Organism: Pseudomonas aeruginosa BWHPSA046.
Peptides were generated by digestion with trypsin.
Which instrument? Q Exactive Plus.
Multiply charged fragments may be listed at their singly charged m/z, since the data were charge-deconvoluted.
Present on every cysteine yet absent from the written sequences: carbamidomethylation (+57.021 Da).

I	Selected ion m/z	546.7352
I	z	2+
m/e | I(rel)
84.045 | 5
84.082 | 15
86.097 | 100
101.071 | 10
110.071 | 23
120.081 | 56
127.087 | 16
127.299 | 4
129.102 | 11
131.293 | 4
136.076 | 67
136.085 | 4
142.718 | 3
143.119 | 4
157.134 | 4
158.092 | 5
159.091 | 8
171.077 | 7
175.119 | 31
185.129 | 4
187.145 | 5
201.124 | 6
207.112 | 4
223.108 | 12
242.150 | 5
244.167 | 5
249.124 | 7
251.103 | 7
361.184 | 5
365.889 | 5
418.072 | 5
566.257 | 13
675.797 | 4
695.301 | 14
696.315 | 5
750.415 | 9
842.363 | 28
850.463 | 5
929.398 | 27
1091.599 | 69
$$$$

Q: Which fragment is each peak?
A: 175.12: y1 +R | 566.26: y4 +EFD | 695.30: y5 +E | 842.36: y6 +F | 929.40: y7 +S | 251.10: b2 +YS | 158.09: y1-NH3 | 223.11: a2 | 84.05: E-H2O immonium | 120.08: F immonium | 136.08: Y immonium

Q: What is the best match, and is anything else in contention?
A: YSFEEFDR - confident, 99%